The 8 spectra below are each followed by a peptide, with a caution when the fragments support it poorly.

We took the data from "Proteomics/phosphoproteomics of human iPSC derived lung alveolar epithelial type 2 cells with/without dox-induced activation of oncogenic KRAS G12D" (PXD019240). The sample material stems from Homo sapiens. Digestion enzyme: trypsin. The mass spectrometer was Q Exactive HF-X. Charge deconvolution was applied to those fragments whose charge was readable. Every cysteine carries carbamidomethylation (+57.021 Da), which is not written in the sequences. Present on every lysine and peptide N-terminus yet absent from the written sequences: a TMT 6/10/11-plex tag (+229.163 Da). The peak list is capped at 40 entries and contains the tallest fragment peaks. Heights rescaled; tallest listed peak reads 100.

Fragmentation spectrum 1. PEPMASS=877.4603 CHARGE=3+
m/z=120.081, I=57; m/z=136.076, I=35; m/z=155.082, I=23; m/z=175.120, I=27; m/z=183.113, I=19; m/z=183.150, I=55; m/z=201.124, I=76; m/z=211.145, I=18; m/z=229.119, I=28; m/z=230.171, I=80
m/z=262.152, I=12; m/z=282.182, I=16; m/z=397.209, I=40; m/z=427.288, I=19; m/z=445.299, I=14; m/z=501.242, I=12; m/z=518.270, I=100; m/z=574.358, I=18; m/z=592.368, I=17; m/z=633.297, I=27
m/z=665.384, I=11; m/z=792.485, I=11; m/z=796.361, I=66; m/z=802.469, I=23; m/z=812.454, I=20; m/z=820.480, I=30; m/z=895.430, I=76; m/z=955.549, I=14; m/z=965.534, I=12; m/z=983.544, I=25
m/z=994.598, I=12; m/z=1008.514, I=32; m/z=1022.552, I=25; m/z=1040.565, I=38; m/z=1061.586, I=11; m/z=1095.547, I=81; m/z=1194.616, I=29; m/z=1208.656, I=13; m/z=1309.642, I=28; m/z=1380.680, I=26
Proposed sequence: unknown

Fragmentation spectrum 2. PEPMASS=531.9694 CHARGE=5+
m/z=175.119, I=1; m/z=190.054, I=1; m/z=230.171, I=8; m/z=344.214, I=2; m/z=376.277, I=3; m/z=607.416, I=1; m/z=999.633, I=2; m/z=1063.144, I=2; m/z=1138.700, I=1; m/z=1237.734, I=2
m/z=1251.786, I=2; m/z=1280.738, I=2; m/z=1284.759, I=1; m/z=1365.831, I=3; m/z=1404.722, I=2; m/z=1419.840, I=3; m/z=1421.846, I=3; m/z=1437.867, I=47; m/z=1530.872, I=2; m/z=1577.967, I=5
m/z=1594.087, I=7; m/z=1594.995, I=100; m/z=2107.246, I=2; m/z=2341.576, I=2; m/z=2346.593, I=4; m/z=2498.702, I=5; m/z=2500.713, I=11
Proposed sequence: IKPTNKKVKPK
Estimated probability: 60%
Identified fragments: [(230.171, "tag ion"), (376.277, "y(1)")]

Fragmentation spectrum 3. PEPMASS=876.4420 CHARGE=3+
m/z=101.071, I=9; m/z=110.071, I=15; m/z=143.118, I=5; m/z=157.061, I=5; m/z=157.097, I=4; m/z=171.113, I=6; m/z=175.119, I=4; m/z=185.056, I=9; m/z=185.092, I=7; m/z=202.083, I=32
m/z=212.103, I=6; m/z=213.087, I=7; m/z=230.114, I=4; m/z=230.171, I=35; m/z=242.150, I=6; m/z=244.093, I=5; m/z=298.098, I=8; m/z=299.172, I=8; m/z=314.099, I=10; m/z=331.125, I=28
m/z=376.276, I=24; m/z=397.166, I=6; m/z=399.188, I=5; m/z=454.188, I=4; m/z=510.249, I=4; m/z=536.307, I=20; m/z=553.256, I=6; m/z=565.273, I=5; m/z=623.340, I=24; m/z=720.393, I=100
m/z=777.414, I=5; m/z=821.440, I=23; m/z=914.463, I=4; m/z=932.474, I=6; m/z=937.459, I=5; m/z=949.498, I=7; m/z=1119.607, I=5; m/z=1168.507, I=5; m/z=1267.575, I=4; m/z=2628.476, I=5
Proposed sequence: unknown

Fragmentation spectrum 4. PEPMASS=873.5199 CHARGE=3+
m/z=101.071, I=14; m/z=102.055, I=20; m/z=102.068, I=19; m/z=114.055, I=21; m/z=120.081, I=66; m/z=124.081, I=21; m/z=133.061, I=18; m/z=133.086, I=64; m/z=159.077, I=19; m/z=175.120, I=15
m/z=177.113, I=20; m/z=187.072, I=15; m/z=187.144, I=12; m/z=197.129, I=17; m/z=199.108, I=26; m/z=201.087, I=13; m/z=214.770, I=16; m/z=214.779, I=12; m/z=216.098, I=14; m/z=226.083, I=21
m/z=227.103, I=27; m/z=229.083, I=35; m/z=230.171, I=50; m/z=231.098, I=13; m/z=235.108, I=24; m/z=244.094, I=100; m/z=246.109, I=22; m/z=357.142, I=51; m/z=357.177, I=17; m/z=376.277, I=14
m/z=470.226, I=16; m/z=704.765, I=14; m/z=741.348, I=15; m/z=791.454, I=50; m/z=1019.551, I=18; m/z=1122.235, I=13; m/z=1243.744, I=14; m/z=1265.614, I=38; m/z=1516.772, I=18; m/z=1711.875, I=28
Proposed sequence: unknown

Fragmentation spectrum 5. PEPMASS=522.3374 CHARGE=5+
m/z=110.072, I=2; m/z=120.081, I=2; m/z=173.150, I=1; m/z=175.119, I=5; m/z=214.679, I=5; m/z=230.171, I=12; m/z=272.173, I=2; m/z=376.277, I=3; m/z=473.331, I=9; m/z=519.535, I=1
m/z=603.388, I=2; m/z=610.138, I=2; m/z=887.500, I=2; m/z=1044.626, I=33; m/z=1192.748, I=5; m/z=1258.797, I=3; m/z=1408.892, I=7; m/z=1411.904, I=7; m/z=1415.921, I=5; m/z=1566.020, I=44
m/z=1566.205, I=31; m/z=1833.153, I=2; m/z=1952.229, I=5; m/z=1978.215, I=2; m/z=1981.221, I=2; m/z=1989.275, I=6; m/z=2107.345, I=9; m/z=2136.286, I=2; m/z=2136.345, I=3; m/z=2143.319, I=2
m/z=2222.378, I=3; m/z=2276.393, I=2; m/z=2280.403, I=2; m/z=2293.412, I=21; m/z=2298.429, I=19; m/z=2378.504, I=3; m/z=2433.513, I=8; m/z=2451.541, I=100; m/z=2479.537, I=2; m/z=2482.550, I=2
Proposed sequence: no peptide assigned

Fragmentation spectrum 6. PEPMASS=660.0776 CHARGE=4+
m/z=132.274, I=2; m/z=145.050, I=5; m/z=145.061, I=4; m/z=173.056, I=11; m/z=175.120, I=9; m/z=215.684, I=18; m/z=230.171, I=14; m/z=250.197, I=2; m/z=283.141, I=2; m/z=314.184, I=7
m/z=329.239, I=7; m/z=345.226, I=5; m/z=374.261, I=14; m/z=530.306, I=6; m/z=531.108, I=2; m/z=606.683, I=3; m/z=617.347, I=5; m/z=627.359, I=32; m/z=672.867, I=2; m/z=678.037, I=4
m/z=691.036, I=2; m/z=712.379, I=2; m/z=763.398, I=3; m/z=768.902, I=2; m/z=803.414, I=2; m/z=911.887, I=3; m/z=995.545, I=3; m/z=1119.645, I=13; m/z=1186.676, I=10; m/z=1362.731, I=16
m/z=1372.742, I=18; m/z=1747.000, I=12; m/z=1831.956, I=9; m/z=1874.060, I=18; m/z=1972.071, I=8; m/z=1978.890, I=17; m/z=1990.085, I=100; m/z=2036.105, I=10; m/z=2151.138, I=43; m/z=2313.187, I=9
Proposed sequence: no confident match

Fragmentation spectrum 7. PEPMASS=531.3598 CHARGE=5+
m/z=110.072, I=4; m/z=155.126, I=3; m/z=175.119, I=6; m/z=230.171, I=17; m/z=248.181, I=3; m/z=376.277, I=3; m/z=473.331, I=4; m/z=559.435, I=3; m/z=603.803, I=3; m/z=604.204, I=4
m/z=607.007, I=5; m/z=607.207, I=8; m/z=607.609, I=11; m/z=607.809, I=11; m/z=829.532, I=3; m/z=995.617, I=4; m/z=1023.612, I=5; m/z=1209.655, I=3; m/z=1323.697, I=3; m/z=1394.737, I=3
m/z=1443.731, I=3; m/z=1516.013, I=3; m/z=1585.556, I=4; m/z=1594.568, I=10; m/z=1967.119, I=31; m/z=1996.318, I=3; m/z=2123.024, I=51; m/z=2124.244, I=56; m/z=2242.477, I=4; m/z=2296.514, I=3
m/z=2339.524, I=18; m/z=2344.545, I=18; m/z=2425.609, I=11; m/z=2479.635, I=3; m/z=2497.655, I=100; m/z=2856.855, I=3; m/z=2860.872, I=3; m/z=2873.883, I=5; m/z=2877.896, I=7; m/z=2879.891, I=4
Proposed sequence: unknown

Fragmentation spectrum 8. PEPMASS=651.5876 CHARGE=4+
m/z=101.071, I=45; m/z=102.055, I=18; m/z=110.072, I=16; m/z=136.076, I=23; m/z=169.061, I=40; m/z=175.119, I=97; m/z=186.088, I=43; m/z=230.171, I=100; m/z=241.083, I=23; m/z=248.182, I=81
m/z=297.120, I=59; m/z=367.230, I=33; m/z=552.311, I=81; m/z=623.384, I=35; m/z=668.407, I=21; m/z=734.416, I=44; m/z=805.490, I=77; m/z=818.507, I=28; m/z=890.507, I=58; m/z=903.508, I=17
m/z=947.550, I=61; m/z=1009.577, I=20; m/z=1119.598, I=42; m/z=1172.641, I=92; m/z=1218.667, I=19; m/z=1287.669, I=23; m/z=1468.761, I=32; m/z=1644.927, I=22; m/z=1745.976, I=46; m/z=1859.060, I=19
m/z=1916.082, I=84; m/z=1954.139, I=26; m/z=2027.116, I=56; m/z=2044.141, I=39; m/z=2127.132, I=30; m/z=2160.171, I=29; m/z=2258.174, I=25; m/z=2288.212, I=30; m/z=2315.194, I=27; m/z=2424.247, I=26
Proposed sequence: none found